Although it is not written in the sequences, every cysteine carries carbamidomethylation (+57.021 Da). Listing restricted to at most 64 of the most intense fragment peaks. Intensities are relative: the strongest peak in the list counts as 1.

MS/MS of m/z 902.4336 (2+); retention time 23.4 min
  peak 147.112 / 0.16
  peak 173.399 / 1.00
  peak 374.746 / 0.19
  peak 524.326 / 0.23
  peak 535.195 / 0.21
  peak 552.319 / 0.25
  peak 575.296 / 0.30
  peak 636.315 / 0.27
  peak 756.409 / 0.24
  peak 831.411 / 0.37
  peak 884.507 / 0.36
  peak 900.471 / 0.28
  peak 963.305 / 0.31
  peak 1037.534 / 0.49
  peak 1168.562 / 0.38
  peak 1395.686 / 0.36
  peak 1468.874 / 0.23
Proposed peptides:
* AAHEQVMHSLQYAYR - 0.90
Bond coverage: 5 of 14
Source protein: Large ribosomal subunit protein bL20 (rplT, A0A0D8FT79)
Residues: 34-48
Taxon: Ferrimicrobium acidiphilum
Neutral mass: 1802.853 Da
Assignments:
* 1037.534 = y8
* 1168.562 = y9
* 831.411 = y13²⁺
* 1395.686 = y11
* 900.471 = y7
* 636.315 = b6

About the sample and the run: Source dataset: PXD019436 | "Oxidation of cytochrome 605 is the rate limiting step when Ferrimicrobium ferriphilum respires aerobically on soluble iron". The origin of the sample is Ferrimicrobium acidiphilum DSM 19497. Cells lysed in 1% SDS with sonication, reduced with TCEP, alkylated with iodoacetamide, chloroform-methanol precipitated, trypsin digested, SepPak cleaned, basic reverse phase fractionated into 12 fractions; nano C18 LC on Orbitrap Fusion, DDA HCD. Proteins were digested with trypsin. Fragmentation by HCD; spectra measured on Orbitrap Fusion.